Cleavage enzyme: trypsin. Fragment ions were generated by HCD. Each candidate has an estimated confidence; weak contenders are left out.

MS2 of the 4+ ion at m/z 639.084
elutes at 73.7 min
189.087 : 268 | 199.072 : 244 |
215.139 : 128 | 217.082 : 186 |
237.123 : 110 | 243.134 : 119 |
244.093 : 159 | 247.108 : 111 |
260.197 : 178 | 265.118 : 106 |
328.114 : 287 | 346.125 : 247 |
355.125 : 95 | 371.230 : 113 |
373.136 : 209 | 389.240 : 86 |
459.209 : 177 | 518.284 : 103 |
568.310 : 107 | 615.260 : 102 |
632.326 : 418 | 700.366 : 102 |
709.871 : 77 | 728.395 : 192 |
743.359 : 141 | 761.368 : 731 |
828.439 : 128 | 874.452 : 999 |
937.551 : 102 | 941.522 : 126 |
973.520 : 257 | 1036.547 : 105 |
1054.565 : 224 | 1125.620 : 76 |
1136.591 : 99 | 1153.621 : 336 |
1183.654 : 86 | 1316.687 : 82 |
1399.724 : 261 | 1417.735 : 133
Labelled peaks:
260.197 → y2
389.240 → y3
518.284 → y4
632.326 → y5
761.368 → y6
874.452 → y7
973.520 → y8
1136.591 → y9
217.082 → b2
346.125 → b3
459.209 → b4
728.395 → b6
1054.565 → b9
1153.621 → b10
1316.687 → b11
1417.735 → b12
371.230 → y3-H2O
743.359 → y6-H2O
199.072 → b2-H2O
328.114 → b3-H2O
1036.547 → b9-H2O
568.310 → b10-H2O 2+
1399.724 → b12-H2O
700.366 → b12-H2O 2+
189.087 → a2
215.139 → internal EL-CO
237.123 → internal YT-CO
243.134 → internal EL
244.093 → internal EN
247.108 → internal YT-H2O
265.118 → internal YT
355.125 → internal ENE-H2O
373.136 → internal ENE
Best candidate: DTELIRPQTVYTYVLENEELK (0.99)
Calculated mass: 2552.3010 Da | Observed mass: 2552.307 Da